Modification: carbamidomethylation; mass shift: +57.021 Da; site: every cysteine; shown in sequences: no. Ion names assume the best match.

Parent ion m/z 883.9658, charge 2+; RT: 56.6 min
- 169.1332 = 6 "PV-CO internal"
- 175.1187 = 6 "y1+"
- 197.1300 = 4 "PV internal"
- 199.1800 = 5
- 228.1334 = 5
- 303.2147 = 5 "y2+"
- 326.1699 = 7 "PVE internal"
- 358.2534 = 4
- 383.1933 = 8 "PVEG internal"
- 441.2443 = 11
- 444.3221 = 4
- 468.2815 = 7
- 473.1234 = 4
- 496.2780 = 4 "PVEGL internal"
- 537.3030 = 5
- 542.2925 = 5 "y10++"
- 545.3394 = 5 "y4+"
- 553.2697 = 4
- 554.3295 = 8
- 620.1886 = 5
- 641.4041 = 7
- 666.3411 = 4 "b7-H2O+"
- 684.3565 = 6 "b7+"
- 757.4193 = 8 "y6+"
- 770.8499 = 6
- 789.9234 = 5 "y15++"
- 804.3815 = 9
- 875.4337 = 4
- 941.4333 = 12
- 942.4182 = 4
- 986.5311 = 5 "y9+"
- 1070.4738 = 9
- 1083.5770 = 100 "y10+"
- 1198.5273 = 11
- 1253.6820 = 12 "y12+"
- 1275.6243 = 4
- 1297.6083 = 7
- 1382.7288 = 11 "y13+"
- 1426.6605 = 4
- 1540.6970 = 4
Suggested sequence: TSPVEGLPGTAPDLEKR - high, 99%
PTMs: none | Precursor mass error: -2.3 ppm | Intensity explained: 59% | Backbone bonds with an ion: 9 of 16 | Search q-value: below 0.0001 | Protein: Plasma membrane calcium-transporting ATPase 2 (ATP2B2, Q01814) | Taxon: Homo sapiens

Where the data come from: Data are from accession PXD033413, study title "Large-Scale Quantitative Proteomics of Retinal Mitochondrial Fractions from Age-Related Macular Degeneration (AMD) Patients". Taxonomy: Homo sapiens. Recorded for this sample: material: retinal pigment epithelium, organelle-enriched fraction; clinical group: no AMD (Minnesota Grading System stage 1). The proteins were cleaved with trypsin. The mass spectrometer used for acquisition was Orbitrap Fusion Lumos.